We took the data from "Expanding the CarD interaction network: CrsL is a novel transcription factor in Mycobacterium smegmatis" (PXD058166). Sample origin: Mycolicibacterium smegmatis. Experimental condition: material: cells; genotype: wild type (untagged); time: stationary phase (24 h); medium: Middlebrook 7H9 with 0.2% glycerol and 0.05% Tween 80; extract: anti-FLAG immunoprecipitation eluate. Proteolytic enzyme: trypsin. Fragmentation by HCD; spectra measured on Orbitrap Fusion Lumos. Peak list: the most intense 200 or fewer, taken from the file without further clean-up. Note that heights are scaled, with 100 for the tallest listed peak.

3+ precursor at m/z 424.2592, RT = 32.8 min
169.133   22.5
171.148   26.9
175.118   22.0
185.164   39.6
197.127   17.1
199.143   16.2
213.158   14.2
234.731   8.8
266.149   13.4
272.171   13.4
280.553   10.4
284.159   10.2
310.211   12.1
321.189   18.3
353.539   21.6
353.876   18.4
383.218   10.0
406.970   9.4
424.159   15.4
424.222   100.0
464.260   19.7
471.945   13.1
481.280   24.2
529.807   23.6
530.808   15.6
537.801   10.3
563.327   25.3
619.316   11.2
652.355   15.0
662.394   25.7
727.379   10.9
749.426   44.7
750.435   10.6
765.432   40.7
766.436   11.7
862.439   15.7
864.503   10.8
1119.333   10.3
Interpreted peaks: 175.118 y1; 272.171 y2; 652.355 y6; 765.432 y7; 383.218 y7++; 864.503 y8; 481.280 y9++; 321.189 y9+++; 529.807 y10++; 353.539 y10+++; 213.158 b2; 310.211 b3; 185.164 a2; 353.876 y10+++ M+1; 766.436 y7 M+1
ID: VLPPVLGSVHPR
Confidence: 0.99
Modified residues: none
Chemical formula: C59H99N17O14
Monoisotopic mass: 1269.7557 Da
Error: +0.0 ppm
Cleavages seen: 7 of 11
Protein match: Amino acid permease-associated region (MSMEI_5691, I7GEY7)
Taxon: Mycolicibacterium smegmatis
Order taken from the database: V1-L2, G7-H10